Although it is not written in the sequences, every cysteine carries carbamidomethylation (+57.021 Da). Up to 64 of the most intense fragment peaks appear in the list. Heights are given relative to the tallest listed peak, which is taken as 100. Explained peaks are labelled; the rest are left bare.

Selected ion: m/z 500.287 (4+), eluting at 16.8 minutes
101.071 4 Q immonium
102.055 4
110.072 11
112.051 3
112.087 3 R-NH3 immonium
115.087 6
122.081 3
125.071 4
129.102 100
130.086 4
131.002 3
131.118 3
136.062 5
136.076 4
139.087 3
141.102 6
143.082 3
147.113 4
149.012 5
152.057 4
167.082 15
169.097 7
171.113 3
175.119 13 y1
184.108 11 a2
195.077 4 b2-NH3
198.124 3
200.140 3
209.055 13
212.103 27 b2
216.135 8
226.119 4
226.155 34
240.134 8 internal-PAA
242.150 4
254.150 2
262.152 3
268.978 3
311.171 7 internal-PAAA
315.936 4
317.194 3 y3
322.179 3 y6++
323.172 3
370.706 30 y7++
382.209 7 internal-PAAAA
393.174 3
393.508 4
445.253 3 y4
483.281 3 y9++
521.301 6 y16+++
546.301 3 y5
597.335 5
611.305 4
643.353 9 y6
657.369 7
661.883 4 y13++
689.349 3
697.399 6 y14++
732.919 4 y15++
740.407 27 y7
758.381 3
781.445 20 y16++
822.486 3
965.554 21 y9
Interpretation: PNPKPAAAASKPKPPTQAAR
Match confidence: 99%
Modified residues: none
Calculated mass: 1997.1170 Da
Matched intensity: 42%
Backbone bonds with an ion: 12 of 19
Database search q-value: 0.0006
Order not fixed by the main ion series: P1-N2, P3-K4, A8-K11, P12-K13

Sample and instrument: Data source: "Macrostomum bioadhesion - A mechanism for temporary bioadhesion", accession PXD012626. The analysed material came from Macrostomum lignano. Sample conditions: strain: DV1. Digest: trypsin. The peptide ions were fragmented by HCD; the mass spectrometer was Q Exactive.